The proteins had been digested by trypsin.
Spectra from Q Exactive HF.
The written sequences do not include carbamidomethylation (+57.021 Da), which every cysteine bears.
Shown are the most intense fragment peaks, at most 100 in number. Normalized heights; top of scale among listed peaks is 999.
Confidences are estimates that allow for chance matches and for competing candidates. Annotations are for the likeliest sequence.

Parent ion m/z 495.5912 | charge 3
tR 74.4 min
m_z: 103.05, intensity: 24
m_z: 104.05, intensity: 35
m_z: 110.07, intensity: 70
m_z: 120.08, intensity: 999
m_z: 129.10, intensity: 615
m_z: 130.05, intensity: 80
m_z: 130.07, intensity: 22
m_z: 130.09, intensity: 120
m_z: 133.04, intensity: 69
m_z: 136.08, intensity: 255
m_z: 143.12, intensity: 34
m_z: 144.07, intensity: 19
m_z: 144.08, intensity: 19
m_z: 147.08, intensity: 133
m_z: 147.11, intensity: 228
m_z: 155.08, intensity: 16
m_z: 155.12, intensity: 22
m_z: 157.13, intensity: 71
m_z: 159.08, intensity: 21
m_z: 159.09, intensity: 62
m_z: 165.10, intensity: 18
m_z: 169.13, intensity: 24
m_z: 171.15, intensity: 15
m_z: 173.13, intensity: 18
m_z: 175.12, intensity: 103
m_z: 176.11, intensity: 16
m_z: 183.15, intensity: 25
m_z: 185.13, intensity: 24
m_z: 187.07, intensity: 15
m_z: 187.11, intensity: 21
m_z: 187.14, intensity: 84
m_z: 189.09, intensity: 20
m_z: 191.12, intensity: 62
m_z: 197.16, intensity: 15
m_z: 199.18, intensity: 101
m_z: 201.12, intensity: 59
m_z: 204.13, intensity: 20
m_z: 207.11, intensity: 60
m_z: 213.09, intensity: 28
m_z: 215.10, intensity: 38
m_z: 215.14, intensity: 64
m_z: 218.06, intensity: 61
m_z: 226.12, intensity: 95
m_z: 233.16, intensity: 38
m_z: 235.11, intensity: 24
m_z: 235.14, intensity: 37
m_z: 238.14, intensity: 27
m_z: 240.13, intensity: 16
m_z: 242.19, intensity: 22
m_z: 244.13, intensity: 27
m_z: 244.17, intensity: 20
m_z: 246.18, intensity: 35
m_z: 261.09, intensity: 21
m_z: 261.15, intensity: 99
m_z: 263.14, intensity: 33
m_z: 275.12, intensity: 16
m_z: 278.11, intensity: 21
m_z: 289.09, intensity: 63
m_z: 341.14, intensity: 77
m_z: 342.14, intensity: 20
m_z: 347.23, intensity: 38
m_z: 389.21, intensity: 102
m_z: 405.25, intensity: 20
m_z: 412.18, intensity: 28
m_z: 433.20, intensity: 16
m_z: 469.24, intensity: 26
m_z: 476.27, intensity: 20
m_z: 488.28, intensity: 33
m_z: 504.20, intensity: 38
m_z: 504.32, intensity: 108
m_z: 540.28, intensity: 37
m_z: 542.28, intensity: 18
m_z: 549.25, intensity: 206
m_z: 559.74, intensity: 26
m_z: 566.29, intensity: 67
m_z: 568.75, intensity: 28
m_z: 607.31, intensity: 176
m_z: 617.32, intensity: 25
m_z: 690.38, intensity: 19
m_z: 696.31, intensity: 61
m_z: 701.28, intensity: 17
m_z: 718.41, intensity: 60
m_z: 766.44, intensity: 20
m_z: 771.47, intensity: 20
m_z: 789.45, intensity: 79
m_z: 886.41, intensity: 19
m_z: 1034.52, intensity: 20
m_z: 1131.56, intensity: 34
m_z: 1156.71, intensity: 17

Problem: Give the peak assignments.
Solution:
| m/z | ion |
|---|---|
| 147.11 | y1 |
| 261.15 | y2 |
| 389.21 | y4 |
| 549.25 | y5 |
| 275.12 | y5++ |
| 696.31 | y6 |
| 242.19 | b2 |
| 405.25 | b3 |
| 504.32 | b4 |
| 718.41 | b6 |
| 789.45 | b7 |
| 129.10 | y1-H2O |
| 130.09 | y1-NH3 |
| 244.13 | y2-NH3 |
| 159.08 | int DA-CO |
| 187.07 | int DA |
| 187.11 | int VD-CO |
| 215.10 | int VD |
| 218.06 | int CG |
| 235.14 | int YV-CO |
| 263.14 | int YV |
| 289.09 | int CGA |
| 433.20 | int VDAF |
| 120.08 | Imm-F |
| 133.04 | Imm-C(cam) |
| 136.08 | Imm-Y |

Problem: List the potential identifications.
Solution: KLYVVDAFCGANK
Match probability: 0.99

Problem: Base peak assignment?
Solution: That's Imm-F at m/z 120.08, in other words the immonium ion of phenylalanine.

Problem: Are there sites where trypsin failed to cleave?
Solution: The sequence shows 1: after K1.